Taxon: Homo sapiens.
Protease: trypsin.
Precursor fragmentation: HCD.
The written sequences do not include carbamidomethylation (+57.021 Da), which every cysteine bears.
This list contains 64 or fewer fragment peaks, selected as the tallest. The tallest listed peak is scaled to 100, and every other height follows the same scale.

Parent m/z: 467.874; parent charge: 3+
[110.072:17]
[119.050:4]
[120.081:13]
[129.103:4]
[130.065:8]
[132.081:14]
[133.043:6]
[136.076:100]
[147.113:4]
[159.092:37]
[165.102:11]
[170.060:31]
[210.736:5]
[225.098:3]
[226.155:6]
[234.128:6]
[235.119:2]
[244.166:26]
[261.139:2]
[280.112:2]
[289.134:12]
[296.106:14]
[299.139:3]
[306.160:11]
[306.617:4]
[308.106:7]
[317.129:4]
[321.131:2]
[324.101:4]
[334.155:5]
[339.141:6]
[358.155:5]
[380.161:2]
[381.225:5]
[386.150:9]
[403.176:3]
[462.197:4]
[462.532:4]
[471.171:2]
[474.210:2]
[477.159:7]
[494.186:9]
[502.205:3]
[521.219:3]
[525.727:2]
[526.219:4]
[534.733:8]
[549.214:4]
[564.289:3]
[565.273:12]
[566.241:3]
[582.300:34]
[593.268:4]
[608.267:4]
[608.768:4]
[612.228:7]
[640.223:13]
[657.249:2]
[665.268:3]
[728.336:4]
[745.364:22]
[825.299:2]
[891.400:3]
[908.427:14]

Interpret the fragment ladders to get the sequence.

Taking the precursor at m/z 467.874 with its charge of 3+, we get a neutral mass of 1400.600 Da.

Start at 19.018 (water plus a proton) and follow the y series from the C-terminus:
y1 147.113: +128.095 = K
y2 244.166: +97.053 = P
y3 381.225: +137.059 = H
y5 582.300: +201.075 = a gap consistent with N + S
y6 745.364: +163.064 = Y
y7 908.427: +163.063 = Y
MH+ exceeds the last y ion by 493.18, corresponding to a gap (residues unknown)

Stepping through the b ions from the N-terminus, beginning from a proton (1.007):
b2 334.155: +333.148 = a gap consistent with F + W
b3 494.186: +160.031 = C(+57.02)
b4 657.249: +163.063 = Y

The steps fix [333.148]CYY[201.075]HPK, where a mass stands for residues that they leave open.

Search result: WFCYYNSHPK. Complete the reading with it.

WF weighs 333.148, for the gap of 333.148.
NS weighs 201.075, for the gap of 201.075.
The peptide's calculated mass is 1400.597 Da.

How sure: 99%
What each peak is:
- y_1, 147.11
- y_2, 244.17
- y_3, 381.23
- y_5, 582.30
- y_6, 745.36
- y_7, 908.43
- y_8 2+, 534.73
- y_9 2+, 608.27
- b_2, 334.16
- b_3, 494.19
- b_4, 657.25
- y_1-H2O, 129.10
- y_2-H2O, 226.16
- y_5-H2O, 564.29
- y_5-NH3, 565.27
- y_6-NH3, 728.34
- y_7-NH3, 891.40
- y_8-H2O 2+, 525.73
- y_8-NH3 2+, 526.22
- a_2, 306.16
- prec-NH3 3+, 462.20
- internal-SH, 225.10
- internal-HP, 235.12
- internal-FC-CO, 280.11
- internal-CY-CO, 296.11
- internal-FC, 308.11
- internal-NSH-H2O, 321.13
- internal-CY, 324.10
- internal-NSH, 339.14
- internal-FCY, 471.17
- internal-YNSH, 502.21
- Imm-H, 110.07
- Imm-F, 120.08
- Imm-C(cam), 133.04
- Imm-Y, 136.08
- Imm-W, 159.09
- prec-NH3 3+ 13C, 462.53
- y_9 2+ 13C, 608.77